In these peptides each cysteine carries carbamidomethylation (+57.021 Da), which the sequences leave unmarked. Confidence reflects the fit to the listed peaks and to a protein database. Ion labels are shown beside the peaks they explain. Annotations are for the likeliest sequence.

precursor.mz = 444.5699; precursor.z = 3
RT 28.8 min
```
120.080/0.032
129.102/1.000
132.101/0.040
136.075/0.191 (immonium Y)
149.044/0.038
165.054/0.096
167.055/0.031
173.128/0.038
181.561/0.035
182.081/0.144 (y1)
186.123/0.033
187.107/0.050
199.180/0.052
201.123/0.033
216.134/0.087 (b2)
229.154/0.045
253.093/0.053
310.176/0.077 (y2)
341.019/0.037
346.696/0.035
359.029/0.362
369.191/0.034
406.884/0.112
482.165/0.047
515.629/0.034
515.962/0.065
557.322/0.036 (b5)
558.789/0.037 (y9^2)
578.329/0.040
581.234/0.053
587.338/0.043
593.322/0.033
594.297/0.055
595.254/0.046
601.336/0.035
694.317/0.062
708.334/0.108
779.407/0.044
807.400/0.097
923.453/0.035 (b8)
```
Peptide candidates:
1. SKLLDHDNVKY | probable, 95%
Mods: none
Molecular formula: C59H94N16O19
Calculated mass: 1330.6881 Da
Precursor error: -0.2 ppm
Share of listed intensity explained: 17%
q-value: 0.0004
Protein: Ganglioside-induced differentiation-associated protein 1 (GDAP1, Q8TB36)
Position in protein: 194-204
Organism: Homo sapiens
Precursor neutral mass: 1330.688 Da
Residues whose order the peaks leave open: S1-K2, L3-D5, H6-N8

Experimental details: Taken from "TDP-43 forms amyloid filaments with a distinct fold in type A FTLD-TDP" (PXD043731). Source species: Homo sapiens. Sarkosyl-insoluble, pronase-treated TDP-43 filaments dissolved in HFIP, reduced, alkylated, chymotrypsin-digested, STAGE-tip fractionated; nanoLC C18 (HSS T3) on Orbitrap Eclipse, DDA HCD MS2. The sample was digested using chymotrypsin. Instrument and fragmentation method: Orbitrap Eclipse, HCD.